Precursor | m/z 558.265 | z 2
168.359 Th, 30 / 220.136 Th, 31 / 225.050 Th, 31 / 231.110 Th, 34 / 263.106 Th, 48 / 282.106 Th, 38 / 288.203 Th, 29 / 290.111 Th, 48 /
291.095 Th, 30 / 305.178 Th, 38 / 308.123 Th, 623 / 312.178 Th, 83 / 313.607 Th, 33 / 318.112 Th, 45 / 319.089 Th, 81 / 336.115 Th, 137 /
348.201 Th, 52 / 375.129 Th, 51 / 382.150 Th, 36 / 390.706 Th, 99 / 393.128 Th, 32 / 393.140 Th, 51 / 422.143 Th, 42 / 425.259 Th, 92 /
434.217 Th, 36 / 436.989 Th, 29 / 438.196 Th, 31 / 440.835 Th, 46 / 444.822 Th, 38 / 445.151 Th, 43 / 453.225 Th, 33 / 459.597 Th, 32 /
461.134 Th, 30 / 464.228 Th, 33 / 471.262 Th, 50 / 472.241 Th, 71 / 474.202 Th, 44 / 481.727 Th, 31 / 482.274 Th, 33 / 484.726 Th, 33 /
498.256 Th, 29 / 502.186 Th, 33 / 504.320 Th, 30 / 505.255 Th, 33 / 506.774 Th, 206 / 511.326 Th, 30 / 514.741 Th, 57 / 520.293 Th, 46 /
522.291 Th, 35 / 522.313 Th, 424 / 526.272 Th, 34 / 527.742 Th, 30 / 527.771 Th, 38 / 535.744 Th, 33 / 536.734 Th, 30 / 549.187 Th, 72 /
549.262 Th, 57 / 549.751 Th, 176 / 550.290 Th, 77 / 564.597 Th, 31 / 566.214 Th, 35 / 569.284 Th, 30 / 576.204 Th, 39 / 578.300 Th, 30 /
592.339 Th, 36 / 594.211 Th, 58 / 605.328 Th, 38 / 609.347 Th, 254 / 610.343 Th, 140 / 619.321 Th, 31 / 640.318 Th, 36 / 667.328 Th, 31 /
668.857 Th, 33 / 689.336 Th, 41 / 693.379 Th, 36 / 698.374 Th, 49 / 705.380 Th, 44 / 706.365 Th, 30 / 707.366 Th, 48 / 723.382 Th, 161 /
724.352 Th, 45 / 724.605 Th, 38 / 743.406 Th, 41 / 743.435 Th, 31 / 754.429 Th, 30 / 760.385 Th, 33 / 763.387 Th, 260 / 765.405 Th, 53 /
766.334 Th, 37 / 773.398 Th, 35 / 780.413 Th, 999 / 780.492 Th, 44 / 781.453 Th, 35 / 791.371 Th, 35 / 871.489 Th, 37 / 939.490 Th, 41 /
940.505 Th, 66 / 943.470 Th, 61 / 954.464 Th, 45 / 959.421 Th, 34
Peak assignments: 305.18 y5(2+), 308.12 a2, 312.18 y2, 318.11 b2-H2O, 336.12 b2, 348.20 int PLH, 375.13 b3-H2O, 390.71 y7(2+), 393.14 b3, 425.26 y3, 472.24 y8(2+), 522.31 y4, 549.26 parent-H2O(2+), 549.75 parent-NH3(2+), 576.20 b5-H2O, 594.21 b5, 609.35 y5, 705.38 y6-H2O, 706.37 y6-NH3, 723.38 y6, 763.39 y7-NH3, 780.41 y7, 943.47 y8
Proposed peptide: [Carbamidomethyl]-DYGNSPLHR
Confidence: 0.80
Also possible: D[Carbamidomethyl]YGNSPLHR, probability 0.10
Localization is not certain.
Protein: Polypyrimidine tract-binding protein 1 (PTBP1, P26599)
Location: 455-463
Precursor neutral mass: 1114.515 Da

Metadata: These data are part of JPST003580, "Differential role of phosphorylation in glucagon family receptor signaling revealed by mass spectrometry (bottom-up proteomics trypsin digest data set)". Species: Homo sapiens. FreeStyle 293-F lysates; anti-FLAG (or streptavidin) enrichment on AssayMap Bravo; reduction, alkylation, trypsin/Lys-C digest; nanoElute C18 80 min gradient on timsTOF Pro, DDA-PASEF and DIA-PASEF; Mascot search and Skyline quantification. The sample: strain: FreeStyle 293-F; material: cells; treatment: GIP (1-42); dose: 1 µM; time: 10 min. The enzyme used for digestion was trypsin.